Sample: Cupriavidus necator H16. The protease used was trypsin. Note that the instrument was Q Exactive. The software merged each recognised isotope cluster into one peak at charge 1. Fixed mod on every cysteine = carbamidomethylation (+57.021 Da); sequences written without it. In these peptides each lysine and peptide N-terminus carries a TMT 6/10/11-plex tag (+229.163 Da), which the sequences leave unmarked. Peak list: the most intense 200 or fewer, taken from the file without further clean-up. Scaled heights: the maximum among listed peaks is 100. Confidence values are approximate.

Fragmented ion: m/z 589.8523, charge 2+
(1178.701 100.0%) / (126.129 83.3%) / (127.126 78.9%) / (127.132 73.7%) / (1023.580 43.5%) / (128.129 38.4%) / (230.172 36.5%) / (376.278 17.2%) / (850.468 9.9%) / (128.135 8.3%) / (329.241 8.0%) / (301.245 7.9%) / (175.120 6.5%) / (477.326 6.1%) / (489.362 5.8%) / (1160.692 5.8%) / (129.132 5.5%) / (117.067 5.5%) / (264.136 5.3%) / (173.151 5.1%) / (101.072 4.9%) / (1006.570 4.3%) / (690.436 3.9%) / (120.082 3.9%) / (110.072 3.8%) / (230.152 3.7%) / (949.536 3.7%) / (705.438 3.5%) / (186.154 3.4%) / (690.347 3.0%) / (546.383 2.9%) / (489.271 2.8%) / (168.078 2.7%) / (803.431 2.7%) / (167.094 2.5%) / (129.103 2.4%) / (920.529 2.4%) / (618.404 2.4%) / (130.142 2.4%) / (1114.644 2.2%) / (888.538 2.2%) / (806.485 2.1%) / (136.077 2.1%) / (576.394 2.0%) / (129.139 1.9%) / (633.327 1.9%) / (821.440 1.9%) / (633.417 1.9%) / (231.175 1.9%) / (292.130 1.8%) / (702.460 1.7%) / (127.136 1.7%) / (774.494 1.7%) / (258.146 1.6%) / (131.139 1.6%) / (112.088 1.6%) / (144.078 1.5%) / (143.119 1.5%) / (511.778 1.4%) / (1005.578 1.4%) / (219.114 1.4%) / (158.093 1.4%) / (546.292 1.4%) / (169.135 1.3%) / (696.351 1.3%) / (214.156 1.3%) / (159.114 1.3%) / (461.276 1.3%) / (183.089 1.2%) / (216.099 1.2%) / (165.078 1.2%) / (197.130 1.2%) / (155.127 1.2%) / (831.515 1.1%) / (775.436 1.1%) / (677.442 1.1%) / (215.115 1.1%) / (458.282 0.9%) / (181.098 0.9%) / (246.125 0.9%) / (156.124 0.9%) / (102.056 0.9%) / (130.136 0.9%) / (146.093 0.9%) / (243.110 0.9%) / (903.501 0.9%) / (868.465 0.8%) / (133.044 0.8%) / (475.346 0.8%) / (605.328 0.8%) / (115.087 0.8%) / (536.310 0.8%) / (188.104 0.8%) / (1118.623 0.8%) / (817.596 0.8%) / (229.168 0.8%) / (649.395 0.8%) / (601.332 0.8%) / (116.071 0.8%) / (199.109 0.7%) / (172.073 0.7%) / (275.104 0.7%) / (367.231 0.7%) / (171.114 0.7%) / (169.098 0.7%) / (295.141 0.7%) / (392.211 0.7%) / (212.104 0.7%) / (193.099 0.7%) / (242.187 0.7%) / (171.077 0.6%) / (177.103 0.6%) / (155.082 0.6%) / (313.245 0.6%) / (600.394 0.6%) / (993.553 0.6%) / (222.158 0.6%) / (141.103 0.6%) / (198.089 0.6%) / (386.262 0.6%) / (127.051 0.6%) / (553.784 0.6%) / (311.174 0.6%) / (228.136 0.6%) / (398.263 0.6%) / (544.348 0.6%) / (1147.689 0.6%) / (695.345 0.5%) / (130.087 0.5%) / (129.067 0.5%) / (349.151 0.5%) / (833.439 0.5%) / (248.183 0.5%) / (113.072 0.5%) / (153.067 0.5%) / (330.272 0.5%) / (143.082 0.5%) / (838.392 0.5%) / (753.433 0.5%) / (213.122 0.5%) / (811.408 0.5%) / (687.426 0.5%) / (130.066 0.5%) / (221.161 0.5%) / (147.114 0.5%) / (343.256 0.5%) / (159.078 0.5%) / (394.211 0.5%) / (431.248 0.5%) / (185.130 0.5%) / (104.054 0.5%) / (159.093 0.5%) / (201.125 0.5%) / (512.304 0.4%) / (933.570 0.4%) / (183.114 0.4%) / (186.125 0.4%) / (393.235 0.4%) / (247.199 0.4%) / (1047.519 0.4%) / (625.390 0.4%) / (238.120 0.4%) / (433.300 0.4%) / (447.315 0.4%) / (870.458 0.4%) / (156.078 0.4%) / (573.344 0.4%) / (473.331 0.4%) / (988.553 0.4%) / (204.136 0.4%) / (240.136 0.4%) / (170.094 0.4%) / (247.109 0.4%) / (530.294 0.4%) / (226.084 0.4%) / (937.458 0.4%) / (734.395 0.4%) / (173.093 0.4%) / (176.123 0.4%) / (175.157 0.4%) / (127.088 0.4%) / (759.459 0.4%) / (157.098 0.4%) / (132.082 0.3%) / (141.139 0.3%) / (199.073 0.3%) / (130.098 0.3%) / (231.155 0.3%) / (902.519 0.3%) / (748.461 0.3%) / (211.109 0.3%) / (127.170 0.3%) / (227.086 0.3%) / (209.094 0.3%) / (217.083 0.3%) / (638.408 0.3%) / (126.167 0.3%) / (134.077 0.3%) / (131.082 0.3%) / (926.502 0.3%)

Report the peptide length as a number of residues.
Residues: 7.

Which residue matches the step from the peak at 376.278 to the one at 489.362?
The residue mass of leucine or isoleucine (L/I) is 113.084, which matches the gap of 113.084.

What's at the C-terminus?
Lysine, K.

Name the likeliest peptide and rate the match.
  VCGSGLK, probability 0.99

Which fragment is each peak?
reporter at 126.129; reporter at 127.126; reporter at 127.132; reporter at 127.136; reporter at 128.129; reporter at 128.135; reporter at 129.132; reporter at 129.139; reporter at 130.136; reporter at 130.142; reporter at 131.139; imm C(cam) at 133.044; intact tag at 230.172; intact tag iso1 at 231.175; a1 at 301.245; b1 at 329.241; y1 at 376.278; a2 at 461.276; b2 at 489.271; y2 at 489.362; b3 at 546.292; y3 at 546.383; a4 at 605.328; b4 at 633.327; y4 at 633.417; b5 at 690.347; y5 at 690.436; a6 at 775.436; b6 at 803.431; y6-NH3 at 833.439; y6 at 850.468; parent at 1178.701

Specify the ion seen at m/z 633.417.
Peak m/z 633.417 -> y4: the last 4 residues (SGLK), charge 1+.

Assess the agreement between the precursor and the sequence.
The computed m/z is 589.8520; the error is therefore +0.5 ppm.